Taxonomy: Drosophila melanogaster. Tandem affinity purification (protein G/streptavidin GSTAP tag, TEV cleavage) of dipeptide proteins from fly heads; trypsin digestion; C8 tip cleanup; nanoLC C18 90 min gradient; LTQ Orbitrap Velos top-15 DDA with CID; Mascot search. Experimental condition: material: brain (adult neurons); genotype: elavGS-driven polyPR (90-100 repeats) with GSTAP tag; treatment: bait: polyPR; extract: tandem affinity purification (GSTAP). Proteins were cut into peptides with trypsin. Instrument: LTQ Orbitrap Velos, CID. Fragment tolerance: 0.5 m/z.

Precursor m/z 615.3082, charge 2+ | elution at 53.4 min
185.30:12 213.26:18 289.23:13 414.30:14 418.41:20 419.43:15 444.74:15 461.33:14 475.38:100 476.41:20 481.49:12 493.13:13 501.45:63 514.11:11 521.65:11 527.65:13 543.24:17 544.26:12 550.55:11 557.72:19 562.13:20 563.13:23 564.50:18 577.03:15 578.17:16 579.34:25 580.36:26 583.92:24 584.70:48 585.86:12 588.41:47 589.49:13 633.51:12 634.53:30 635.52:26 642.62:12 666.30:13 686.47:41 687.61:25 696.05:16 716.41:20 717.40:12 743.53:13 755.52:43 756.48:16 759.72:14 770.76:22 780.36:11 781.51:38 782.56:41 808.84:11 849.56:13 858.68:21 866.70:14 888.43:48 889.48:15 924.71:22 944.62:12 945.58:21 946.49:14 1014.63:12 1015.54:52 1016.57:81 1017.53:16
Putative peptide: DLLD[Carbamidomethyl]QIGEGGR (fairly high, 90%)
PTMs: carbamidomethylation on D4
Elemental formula: C50H84N16O20
Monoisotopic mass: 1228.6048 Da
Mass error: -2.4 ppm
Share of listed intensity explained: 29%
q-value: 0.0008
Observed mass: 1228.602 Da
Stretches of unproven order: D1-L2, G9-R11
Interpreted peaks:
185.30 12 ?
213.26 18 ?
289.23 13 y3
414.30 14 ?
418.41 20 y4
419.43 15 ?
444.74 15 ?
461.33 14 ?
475.38 100 y5
476.41 20 y5 13C
481.49 12 ?
493.13 13 ?
501.45 63 y9(2+)
514.11 11 ?
521.65 11 ?
527.65 13 ?
543.24 17 ?
544.26 12 ?
550.55 11 ?
557.72 19 ?
562.13 20 ?
563.13 23 ?
564.50 18 ?
577.03 15 ?
578.17 16 ?
579.34 25 ?
580.36 26 ?
583.92 24 ?
584.70 48 ?
585.86 12 ?
588.41 47 y6
589.49 13 y6 13C
633.51 12 ?
634.53 30 ?
635.52 26 ?
642.62 12 ?
666.30 13 ?
686.47 41 ?
687.61 25 ?
696.05 16 ?
716.41 20 y7
717.40 12 y7 13C
743.53 13 ?
755.52 43 b6
756.48 16 b6 13C
759.72 14 ?
770.76 22 ?
780.36 11 ?
781.51 38 ?
782.56 41 ?
808.84 11 ?
849.56 13 ?
858.68 21 ?
866.70 14 ?
888.43 48 y8
889.48 15 y8 13C
924.71 22 ?
944.62 12 ?
945.58 21 ?
946.49 14 ?
1014.63 12 ?
1015.54 52 ?
1016.57 81 ?
1017.53 16 ?